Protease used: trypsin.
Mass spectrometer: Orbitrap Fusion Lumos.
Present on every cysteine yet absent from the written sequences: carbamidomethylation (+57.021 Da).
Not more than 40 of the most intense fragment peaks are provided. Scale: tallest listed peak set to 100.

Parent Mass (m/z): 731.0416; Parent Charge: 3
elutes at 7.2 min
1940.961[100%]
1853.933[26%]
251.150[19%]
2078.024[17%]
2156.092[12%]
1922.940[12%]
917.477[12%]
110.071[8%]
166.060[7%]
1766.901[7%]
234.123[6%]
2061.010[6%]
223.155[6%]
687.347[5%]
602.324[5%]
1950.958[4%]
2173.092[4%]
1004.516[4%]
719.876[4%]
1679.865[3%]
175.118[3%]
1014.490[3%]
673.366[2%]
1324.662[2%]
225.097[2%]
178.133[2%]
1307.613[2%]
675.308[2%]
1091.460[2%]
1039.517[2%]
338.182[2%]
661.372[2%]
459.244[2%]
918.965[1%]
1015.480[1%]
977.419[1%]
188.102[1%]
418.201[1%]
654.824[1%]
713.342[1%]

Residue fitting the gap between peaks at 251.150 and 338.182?
Between the peaks lies a gap of 87.032, matching serine (S), for which the residue mass is 87.032.

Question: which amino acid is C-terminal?
Arginine, symbol R.

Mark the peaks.
175.12 -> y1 | 418.20 -> y3 | 675.31 -> y5 | 1014.49 -> y8 | 1324.66 -> y11 | 1679.87 -> y14 | 1766.90 -> y15 | 1853.93 -> y16 | 1940.96 -> y17 | 2078.02 -> y18 | 1039.52 -> y18++ | 251.15 -> b2 | 338.18 -> b3 | 918.97 -> y16-NH3++ | 1922.94 -> y17-H2O | 2061.01 -> y18-NH3 | 223.16 -> a2 | 225.10 -> internal HS | 110.07 -> imm(H)

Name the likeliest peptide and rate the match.
LHSSSLELGPRPLEQENER
Confidence: near certain

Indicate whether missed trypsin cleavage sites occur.
Missed cleavages: none.

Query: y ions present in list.
y1, y3, y5, y8, y11, y14, y15, y16, y17 and y18.

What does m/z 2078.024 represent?
You are looking at y18 at m/z 2078.024, which corresponds to the last 18 residues (HSSSLELGPRPLEQENER), charge 1+.

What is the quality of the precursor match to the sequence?
Computed m/z 731.0416, giving 0.0 ppm error.